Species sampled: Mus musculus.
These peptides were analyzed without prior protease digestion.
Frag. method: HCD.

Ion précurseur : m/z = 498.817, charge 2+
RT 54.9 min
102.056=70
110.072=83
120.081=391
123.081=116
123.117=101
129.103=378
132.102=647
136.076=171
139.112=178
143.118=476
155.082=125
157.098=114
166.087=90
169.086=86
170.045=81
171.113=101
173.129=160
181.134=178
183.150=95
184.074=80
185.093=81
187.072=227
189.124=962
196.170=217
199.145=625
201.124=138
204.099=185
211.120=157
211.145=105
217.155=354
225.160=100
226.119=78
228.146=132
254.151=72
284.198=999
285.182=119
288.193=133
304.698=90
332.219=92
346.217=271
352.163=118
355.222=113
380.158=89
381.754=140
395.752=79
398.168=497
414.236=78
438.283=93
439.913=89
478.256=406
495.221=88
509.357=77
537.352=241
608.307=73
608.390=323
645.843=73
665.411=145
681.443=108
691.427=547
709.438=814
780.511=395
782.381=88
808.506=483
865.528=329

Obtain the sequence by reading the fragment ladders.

For precursor m/z 498.817 and charge 2+: neutral mass 995.619 Da.

y ladder, starting at 19.018 for water plus a proton, read from the C-terminus:
y1 132.102: +113.084 = L/I
y2 189.124: +57.022 = G
y3 288.193: +99.069 = V
The gap from the last y ion to the whole peptide (MH+) is 708.43, which corresponds to an open gap

Here is the b series, read from the N-terminus and starting from a proton (1.007):
b2 228.146: +227.139 = a gap (could be A + R, or L/I + N, or Q + V, in either order)
b4 438.283: +210.137 = a gap (could be L/I + P, in either order)
b5 537.352: +99.069 = V
b6 608.390: +71.038 = A
b7 709.438: +101.048 = T
b8 808.506: +99.068 = V
b9 865.528: +57.022 = G
MH+ minus water minus the last b ion: 113.09 = L/I

That gives <gap 227.139><gap 210.137>VATVGL; these steps do not settle the rest. Leu and Ile weigh the same, so both are written L.

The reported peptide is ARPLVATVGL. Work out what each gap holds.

227.139: AR, 227.138 by calculation
210.137: PL, 210.137 by calculation
Calculated mass 995.613 Da; observed 995.619 Da.

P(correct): 0.99
Interpreted peaks: 132.102: y1, 171.113: y2-H2O, 189.124: y2, 211.120: b2-NH3, 228.146: b2, 284.198: internal LVA, 288.193: y3, 304.698: b6++, 346.217: b7-H2O++, 355.222: b7++, 395.752: b8-H2O++, 438.283: b4, 509.357: a5, 537.352: b5, 608.390: b6, 681.443: a7, 691.427: b7-H2O, 709.438: b7, 780.511: a8, 808.506: b8, 865.528: b9